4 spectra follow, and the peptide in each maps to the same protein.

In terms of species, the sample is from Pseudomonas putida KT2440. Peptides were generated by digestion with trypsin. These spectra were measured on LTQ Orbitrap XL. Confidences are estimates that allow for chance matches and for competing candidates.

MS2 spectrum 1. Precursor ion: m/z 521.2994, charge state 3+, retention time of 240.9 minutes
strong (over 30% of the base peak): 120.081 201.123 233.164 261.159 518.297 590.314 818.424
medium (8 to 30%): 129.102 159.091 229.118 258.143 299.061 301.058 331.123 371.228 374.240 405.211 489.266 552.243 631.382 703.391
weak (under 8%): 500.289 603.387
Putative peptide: IFISGLLDITDNLK 99%
Assignments:
120.081 → immonium F
129.102 → y1-H2O
201.123 → internal-IS
229.118 → internal-LD
233.164 → a2
258.143 → internal-ISG
261.159 → b2
331.123 → internal-TDN
371.228 → internal-ISGL
374.240 → b3
405.211 → internal-FISG
489.266 → y4
500.289 → b5-H2O
518.297 → b5
590.314 → y5
603.387 → a6
631.382 → b6
703.391 → y6
818.424 → y7

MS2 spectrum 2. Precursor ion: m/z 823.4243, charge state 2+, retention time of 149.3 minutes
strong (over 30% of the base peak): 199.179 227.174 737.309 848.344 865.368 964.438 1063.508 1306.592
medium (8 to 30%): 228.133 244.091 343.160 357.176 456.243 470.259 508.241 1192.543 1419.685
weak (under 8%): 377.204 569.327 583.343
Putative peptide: ILLNEVVQGGDMTEK 98%
Assignments:
199.179 → a2
227.174 → b2
228.133 → internal-LN
244.091 → internal-NE
343.160 → internal-NEV
357.176 → internal-LNE
377.204 → y3
456.243 → internal-LNEV
470.259 → internal-LLNE
508.241 → y4
583.343 → b5
737.309 → y7
848.344 → y8-NH3
865.368 → y8
964.438 → y9
1063.508 → y10
1192.543 → y11
1306.592 → y12
1419.685 → y13

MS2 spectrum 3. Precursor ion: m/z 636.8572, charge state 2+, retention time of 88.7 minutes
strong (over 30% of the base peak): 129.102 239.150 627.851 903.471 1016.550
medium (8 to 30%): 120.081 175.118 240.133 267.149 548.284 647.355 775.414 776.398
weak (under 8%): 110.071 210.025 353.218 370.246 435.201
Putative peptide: QKIQQVLMER 99%
Assignments:
175.118 → y1
239.150 → b2-H2O
240.133 → b2-NH3
353.218 → b3-NH3
370.246 → b3
435.201 → y3
548.284 → y4
627.851 → p-H2O++
647.355 → y5
775.414 → y6
903.471 → y7
1016.550 → y8

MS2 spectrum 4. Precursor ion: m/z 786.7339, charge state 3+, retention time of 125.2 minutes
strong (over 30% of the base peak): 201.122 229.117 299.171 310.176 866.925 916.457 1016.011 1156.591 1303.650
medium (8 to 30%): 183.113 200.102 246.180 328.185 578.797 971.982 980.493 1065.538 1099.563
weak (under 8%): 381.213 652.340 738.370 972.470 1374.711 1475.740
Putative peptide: EVVAQVEQTAFGPAQNEKGEVK 99%
Assignments:
200.102 → internal-AQ
201.122 → a2
229.117 → b2
246.180 → y2
299.171 → internal-VAQ
310.176 → b3-H2O
328.185 → b3
381.213 → b4-H2O
578.797 → y11++
652.340 → y12++
738.370 → y14++
866.925 → y16++
916.457 → y17++
971.982 → y18-NH3++
980.493 → y18++
1016.011 → y19++
1065.538 → y20++
1099.563 → y10
1156.591 → y11
1303.650 → y12
1374.711 → y13
1475.740 → y14

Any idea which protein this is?
NAD-specific glutamate dehydrogenase (gdhB, Q88L55).